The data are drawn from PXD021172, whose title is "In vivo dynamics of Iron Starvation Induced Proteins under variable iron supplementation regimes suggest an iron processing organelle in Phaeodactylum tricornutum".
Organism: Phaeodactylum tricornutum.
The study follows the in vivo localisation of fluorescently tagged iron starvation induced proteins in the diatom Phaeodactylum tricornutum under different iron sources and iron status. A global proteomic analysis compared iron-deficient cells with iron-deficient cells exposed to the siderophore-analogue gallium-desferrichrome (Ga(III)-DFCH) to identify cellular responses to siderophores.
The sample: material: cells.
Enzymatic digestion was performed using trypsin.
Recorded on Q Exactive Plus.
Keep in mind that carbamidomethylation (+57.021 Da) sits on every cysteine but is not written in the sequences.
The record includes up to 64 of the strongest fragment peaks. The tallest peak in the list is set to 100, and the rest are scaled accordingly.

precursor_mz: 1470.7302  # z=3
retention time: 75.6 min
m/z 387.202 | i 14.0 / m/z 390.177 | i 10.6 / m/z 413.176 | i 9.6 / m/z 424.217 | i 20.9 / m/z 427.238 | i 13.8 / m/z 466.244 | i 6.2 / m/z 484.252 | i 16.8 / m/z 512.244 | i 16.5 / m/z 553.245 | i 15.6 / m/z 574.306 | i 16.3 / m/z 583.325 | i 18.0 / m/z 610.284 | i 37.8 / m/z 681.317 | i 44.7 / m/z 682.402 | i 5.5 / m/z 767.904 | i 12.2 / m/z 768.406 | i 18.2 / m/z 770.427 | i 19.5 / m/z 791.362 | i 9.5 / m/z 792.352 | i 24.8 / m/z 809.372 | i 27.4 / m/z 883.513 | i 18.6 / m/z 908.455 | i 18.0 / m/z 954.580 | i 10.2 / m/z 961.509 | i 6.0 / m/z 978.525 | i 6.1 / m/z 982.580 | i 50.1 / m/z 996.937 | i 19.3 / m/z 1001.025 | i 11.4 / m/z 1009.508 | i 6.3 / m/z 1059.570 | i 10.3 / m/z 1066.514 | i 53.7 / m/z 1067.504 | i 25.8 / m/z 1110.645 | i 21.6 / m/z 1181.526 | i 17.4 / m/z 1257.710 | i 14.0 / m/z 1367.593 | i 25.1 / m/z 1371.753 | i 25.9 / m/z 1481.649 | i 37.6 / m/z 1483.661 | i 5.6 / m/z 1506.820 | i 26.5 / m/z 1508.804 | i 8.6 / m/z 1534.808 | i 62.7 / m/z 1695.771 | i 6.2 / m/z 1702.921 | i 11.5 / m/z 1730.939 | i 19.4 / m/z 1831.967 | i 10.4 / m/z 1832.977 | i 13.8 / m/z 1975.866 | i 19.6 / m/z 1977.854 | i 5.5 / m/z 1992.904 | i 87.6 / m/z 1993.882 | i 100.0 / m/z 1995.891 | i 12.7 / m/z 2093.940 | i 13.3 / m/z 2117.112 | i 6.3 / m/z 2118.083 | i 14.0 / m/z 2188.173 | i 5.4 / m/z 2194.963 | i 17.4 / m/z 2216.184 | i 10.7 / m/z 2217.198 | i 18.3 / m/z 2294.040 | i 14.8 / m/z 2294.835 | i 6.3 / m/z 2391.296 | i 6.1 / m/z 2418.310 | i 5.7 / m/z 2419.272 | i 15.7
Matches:
1) GVNRFPVLVQFNYPVTWVVTTPSNNVNGEDGTVQAGEYNK: 99%
Formula: C198H297N53O62
Theoretical neutral mass: 4409.1717 Da
Protein match: PsbP C-terminal domain-containing protein (PTTT1_LOCUS44859, A0A8J9T4G4)
Position in protein: 134-173
Protein's organism: Phaeodactylum tricornutum
Measured neutral mass: 4409.169 Da
Fragment matches:
  387.20 int(VTW)
  390.18 int(QFN)
  413.18 int(PSNN)
  424.22 y_3
  427.24 b_4
  484.25 int(PVTW)
  512.24 int(PSNNV)
  574.31 b_5
  583.33 int(PVTWV)
  610.28 y_5
  681.32 y_6
  767.90 b_13²⁺
  768.41 b_13²⁺ isotope
  770.43 b_7
  791.36 y_7-H2O
  792.35 y_7-NH3
  809.37 y_7
  883.51 b_8
  908.46 y_8
  954.58 a_9
  982.58 b_9
  996.94 y_19²⁺
  1001.03 b_17-NH3²⁺
  1009.51 y_9
  1066.51 y_10
  1110.65 b_10
  1181.53 y_11
  1257.71 b_11
  1367.59 y_13
  1371.75 b_12
  1481.65 y_14
  1506.82 a_13
  1534.81 b_13
  1730.94 b_15
  1831.97 b_16
  1832.98 b_16 isotope
  1975.87 y_19-NH3
  1992.90 y_19
  2093.94 y_20
  2117.11 b_18
  2194.96 y_21
  2216.18 b_19
  2217.20 b_19 isotope
  2294.04 y_22
  2418.31 b_21